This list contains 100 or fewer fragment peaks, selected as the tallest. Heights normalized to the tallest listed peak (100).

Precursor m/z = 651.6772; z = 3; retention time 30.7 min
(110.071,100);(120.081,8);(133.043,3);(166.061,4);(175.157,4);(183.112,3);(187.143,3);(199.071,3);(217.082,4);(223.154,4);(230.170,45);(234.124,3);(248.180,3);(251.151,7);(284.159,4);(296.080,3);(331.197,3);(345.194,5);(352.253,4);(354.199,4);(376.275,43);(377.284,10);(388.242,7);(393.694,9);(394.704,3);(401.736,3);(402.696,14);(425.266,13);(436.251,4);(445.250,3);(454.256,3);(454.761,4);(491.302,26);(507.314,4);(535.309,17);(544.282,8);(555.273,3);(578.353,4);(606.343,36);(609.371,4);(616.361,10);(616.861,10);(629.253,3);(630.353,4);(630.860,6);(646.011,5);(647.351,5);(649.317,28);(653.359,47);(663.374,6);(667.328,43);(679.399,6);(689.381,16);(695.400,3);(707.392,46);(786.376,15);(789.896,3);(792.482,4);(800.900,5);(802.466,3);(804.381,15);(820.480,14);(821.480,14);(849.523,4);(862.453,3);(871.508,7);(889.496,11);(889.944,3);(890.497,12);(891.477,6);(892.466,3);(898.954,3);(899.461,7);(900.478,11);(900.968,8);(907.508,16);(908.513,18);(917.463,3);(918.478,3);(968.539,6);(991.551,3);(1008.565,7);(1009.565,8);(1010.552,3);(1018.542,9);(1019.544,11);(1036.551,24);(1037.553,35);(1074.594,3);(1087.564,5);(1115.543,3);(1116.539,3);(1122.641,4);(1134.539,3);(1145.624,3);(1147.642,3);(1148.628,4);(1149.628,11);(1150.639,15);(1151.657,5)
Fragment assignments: 376.275 is y1+, 491.302 is y2+, 804.381 is y4+, 402.696 is y4++, 917.463 is y5+, 388.242 is b2+, 535.309 is b3+, 606.343 is b4+, 707.392 is b5+, 820.480 is b6+, 907.508 is b7+, 1036.551 is b8+, 1149.628 is b9+, 786.376 is y4-H2O+, 393.694 is y4-H2O++, 899.461 is y5-H2O+, 1115.543 is y7-H2O+, 689.381 is b5-H2O+, 802.466 is b6-H2O+, 889.496 is b7-H2O+, 1018.542 is b8-H2O+, 507.314 is a3+, 578.353 is a4+, 679.399 is a5+, 792.482 is a6+, 646.011 is prec-NH3+++, 199.071 is int(SE-H2O), 217.082 is int(SE), 110.071 is immonium H, 120.081 is immonium F, 133.043 is immonium C(cam), 230.170 is tag ion, 821.480 is b6+ isotope, 890.497 is b7-H2O+ isotope, 1019.544 is b8-H2O+ isotope, 1116.539 is y7-H2O+ isotope, 1150.639 is b9+ isotope
Call: (tmt)-GTFATLSELH(ox)C(cam)DK(tmt)
Estimated confidence: favoured, 65%
Observed mass: 1952.010 Da

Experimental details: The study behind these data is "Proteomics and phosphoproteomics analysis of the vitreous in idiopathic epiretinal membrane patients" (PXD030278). The sample under study is from Homo sapiens. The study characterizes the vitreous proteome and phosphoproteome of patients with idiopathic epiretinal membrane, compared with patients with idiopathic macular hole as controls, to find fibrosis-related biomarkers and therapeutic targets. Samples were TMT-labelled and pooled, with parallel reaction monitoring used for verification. Cleavage enzyme: trypsin. MS instrument: Orbitrap Exploris 480 | fragmentation: HCD.